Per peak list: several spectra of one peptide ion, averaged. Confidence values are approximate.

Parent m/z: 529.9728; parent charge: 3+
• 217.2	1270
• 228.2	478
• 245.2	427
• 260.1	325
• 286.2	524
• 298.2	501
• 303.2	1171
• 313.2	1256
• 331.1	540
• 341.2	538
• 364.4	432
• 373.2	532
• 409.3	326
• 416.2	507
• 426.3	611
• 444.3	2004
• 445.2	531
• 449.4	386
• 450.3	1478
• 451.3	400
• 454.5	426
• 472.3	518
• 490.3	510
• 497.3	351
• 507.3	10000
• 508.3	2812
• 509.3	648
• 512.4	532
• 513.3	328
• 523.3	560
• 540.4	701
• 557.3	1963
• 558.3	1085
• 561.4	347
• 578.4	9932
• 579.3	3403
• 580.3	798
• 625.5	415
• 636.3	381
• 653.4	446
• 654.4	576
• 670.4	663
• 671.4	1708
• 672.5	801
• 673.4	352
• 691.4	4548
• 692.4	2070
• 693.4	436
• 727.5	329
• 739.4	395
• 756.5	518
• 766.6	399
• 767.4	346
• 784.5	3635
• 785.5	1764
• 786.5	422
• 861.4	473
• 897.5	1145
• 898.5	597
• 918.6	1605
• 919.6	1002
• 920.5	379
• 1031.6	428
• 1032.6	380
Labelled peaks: y3 +GAR (303.2); y4 +F (450.3); y5 +G (507.3); y6 +A (578.4); y7 +I (691.4); y10 +GGI (918.6); y11 +I (1031.6); b2 +IM (245.2); b3 +Q (373.2); b4 +A (444.3); b5 +I (557.3); b6 +I (670.4); b7 +G (727.5); b8 +G (784.5); b9 +I (897.5); b9²⁺ (449.4); y3-NH3 (286.2); y5-NH3 (490.3); b4-H2O (426.3); b5-NH3 (540.4); b6-NH3 (653.4); a2 (217.2); b4 isotope (445.2); y4 isotope (451.3); y5 isotope (508.3); y6 isotope (579.3); y7 isotope (692.4); b8 isotope (785.5); b9 isotope (898.5); y10 isotope (919.6)
Putative peptide: IMQAIIGGIIAGFGAR [near certain]
Theoretical neutral mass: 1586.8967 Da | Bonds covered: 12 of 15 | Protein match: Probable transporter YedE (yedE, P31064) | Residues: 112-127 | Order not fixed by the main ion series: I1-M2, G14-R16

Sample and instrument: organism=Escherichia coli. Precursors were fragmented using HCD. Fragment m/z values are accurate only to about 0.5.